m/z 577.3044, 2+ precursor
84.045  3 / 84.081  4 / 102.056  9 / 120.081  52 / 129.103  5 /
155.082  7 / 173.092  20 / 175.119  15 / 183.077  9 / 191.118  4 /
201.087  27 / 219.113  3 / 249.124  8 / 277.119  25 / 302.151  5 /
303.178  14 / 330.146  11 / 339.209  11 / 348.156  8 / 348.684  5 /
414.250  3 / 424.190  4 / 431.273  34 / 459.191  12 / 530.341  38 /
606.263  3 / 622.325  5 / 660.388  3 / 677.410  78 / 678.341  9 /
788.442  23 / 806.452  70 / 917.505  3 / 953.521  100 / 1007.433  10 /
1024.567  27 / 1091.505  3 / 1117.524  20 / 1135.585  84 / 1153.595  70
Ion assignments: {"y1": 175.119, "y2": 303.178, "y3": 431.273, "y4": 530.341, "y5": 677.410, "y5(2+)": 339.209, "y6": 806.452, "y7": 953.521, "y8": 1024.567, "b2": 201.087, "b3": 348.156, "y3-NH3": 414.250, "y5-NH3": 660.388, "y6-H2O": 788.442, "b2-H2O": 183.077, "b3-H2O": 330.146, "b4-H2O": 459.191, "a1": 102.056, "a2": 173.092, "prec": 1153.595, "int. AF-CO": 191.118, "int. AF": 219.113, "int. FE-CO": 249.124, "int. FE": 277.119, "int. FEF": 424.190, "imm E-H2O": 84.045, "imm K-NH3": 84.081, "imm F": 120.081}
Best hit: EAFEFVKQR - 99%
PTMs: none
Chemical formula: C53H80N14O15
Calculated monoisotopic mass: 1152.5928 Da
Precursor error: +1.3 ppm
Intensity explained: 81%
Cleavages seen: 8 of 8
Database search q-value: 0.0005

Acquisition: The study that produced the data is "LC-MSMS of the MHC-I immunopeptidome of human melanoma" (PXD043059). Source species: Homo sapiens. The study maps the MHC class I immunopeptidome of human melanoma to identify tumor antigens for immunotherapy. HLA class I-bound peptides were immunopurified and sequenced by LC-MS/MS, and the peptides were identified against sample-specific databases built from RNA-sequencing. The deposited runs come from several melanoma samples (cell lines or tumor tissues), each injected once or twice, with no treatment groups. Recorded for this sample: extract: MHC class I immunoprecipitated peptides. Enzyme field: none; sample not digested. Run on orbitrap.